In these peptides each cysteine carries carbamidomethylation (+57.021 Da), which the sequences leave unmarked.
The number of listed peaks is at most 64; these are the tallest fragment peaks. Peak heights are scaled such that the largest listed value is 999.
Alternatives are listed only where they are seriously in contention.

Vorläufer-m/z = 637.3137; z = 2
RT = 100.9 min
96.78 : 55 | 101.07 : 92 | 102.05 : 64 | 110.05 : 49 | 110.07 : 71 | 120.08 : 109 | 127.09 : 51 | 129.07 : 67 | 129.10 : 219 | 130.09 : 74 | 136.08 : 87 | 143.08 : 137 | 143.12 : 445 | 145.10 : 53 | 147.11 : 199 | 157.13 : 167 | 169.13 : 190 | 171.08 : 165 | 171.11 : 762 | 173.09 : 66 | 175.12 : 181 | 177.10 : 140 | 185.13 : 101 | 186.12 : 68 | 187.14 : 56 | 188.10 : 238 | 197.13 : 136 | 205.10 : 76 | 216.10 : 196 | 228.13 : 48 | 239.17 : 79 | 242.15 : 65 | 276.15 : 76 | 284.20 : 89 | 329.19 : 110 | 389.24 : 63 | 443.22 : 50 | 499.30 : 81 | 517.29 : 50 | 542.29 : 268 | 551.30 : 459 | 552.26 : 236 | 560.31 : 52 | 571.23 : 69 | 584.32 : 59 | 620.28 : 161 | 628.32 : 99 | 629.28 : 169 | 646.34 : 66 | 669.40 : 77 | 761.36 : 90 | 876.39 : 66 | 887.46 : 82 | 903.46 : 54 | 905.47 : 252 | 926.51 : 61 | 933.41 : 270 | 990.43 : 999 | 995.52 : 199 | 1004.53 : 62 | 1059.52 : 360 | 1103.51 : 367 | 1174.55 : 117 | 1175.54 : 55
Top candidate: VALGGDDEQLEK (firm)
Mods: none | Monoisotopic mass: 1272.6198 Da | Matched intensity: 49% | Bonds covered: 11 of 11 | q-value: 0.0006 | Precursor neutral mass: 1272.613 Da | Termini: one end was not made by the enzyme | Order not shown by the fragments: none
Peak assignments: 990.43 [y9], 171.11 [b2], 143.12 [a2], 1103.51 [y10], 933.41 [y8], 552.26 [y10++], 129.10 [y1-H2O], 147.11 [y1], 157.13 [AL-CO internal], 1174.55 [y11], 185.13 [AL internal], 628.32 [precursor-H2O++], 101.07 [immonium Q], 761.36 [y6], 284.20 [b3], 276.15 [y2], 130.09 [y1-NH3], 876.39 [y7], 646.34 [y5], 242.15 [QL internal], 102.05 [immonium E], 389.24 [y3], 517.29 [y4], 228.13 [LGG internal]

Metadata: Recorded for this sample: organism: Synechococcus; treatment: cyanophage infection. Enzymatic digestion was performed using trypsin. How were the spectra acquired? On Q Exactive, using HCD.